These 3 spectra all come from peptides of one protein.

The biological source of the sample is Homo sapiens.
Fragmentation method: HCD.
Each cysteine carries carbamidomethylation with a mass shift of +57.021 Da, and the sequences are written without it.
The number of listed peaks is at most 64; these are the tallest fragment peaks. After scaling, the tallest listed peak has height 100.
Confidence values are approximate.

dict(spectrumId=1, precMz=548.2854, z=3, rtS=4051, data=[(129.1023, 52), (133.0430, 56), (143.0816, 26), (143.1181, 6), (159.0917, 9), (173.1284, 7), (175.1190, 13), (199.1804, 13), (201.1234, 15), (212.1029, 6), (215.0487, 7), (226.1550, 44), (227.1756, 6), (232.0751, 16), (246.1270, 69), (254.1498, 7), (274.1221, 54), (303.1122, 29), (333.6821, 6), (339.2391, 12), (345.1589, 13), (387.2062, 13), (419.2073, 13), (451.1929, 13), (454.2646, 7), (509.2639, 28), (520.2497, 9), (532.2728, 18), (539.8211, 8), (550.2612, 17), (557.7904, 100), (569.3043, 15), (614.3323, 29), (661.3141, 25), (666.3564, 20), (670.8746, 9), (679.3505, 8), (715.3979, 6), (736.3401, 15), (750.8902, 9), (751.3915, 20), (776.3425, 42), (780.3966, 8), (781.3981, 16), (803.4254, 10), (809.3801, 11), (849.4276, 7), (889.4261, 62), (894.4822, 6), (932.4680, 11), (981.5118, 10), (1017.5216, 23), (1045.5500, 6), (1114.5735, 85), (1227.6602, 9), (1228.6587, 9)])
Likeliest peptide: AACLLPKLDELRDE
Probability: 99%
Assigned peaks:
133.0430: immonium C(cam)
143.0816: b2
199.1804: internal LL-CO
226.1550: internal PK
227.1756: internal LL
232.0751: internal AC
246.1270: internal CL-CO
274.1221: internal CL
303.1122: b3
339.2391: internal LPK
345.1589: internal ACL
387.2062: internal CLL
454.2646: internal PKLD
509.2639: y8 2+
532.2728: y4
557.7904: y9 2+
614.3323: y10 2+
661.3141: y5
670.8746: y11 2+
750.8902: y12 2+
776.3425: y6
889.4261: y7
1017.5216: y8
1114.5735: y9
1227.6602: y10
1228.6587: y10 isotope

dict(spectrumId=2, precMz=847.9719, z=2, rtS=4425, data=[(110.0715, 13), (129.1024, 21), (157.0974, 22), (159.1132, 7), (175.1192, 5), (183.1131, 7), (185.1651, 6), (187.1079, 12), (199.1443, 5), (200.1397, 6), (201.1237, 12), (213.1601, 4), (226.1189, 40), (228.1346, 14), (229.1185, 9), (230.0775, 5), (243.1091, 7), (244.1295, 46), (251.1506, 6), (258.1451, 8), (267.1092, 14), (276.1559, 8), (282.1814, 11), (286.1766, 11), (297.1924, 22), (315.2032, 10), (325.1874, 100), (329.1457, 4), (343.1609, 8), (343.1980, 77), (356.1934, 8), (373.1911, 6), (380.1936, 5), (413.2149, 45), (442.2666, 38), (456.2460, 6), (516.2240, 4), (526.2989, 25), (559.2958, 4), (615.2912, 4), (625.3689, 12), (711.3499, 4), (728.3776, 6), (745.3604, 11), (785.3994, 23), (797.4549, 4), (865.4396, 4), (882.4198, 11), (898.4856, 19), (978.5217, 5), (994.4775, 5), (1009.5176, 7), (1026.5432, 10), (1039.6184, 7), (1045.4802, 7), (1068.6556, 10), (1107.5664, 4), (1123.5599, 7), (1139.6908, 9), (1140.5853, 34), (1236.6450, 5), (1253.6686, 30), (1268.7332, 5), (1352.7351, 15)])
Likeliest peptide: [+43.0058]-LSVVLNQLCVLHEK
Probability: 99%
Assigned peaks:
110.0715: immonium H
129.1024: a1
157.0974: b1
159.1132: internal SV-CO
185.1651: internal VL-CO
187.1079: internal SV
199.1443: internal VV
200.1397: internal LN-CO
213.1601: internal VL
226.1189: b2-H2O
228.1346: internal LN
243.1091: internal NQ
244.1295: b2
251.1506: internal LH
258.1451: y2-H2O
267.1092: internal HE
276.1559: y2
286.1766: internal SVV
315.2032: a3
325.1874: b3-H2O
343.1980: b3
356.1934: internal LNQ
373.1911: internal LCV
380.1936: internal LHE
413.2149: y3
442.2666: b4
516.2240: internal NQLC
526.2989: y4
625.3689: y5
785.3994: y6
797.4549: b7
898.4856: y7
1009.5176: y8-NH3
1026.5432: y8
1123.5599: y9-NH3
1140.5853: y9
1236.6450: y10-NH3
1253.6686: y10
1352.7351: y11

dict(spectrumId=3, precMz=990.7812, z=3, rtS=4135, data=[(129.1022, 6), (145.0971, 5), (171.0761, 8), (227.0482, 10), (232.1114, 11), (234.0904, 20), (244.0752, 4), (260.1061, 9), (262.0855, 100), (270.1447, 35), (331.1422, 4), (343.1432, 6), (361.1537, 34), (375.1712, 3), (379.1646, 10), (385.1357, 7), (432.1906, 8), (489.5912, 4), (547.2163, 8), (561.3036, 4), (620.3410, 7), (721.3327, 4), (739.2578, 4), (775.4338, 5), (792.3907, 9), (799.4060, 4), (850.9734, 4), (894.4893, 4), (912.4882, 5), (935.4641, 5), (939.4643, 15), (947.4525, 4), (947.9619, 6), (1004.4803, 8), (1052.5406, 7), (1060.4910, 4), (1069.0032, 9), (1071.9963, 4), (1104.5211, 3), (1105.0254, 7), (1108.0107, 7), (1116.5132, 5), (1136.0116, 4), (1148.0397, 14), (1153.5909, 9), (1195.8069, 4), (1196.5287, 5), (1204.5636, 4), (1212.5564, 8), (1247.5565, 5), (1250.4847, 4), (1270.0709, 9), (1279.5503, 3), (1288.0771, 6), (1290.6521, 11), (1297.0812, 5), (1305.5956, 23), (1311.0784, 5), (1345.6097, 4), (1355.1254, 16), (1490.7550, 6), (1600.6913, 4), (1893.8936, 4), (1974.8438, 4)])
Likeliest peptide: TCVADESAENCDKSLHTLFGDKLCTV
Probability: 99%
Assigned peaks:
232.1114: internal CV-CO
234.0904: a2
244.0752: b2-H2O
260.1061: internal CV
262.0855: b2
331.1422: internal CVA
343.1432: b3-H2O
361.1537: b3
375.1712: internal LCT
379.1646: y3
432.1906: b4
547.2163: b5
620.3410: y5
792.3907: y7
939.4643: y8
947.4525: y16 2+
947.9619: y16 2+ isotope
1004.4803: y17 2+
1052.5406: y9
1060.4910: y18-NH3 2+
1069.0032: y18 2+
1104.5211: y19 2+
1105.0254: y19 2+ isotope
1148.0397: y20 2+
1153.5909: y10
1212.5564: y21 2+
1270.0709: y22 2+
1288.0771: b23-NH3 2+
1290.6521: y11
1297.0812: y23-NH3 2+
1305.5956: y23 2+
1355.1254: y24 2+
1490.7550: y13

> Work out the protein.
Albumin (ALB, P02768).

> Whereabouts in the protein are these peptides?
TCVADESAENCDKSLHTLFGDKLCTV (76-101), AACLLPKLDELRDE (199-212), LSVVLNQLCVLHEK (477-490).

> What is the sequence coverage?
Residue count: 54 covered of 609 total (9%).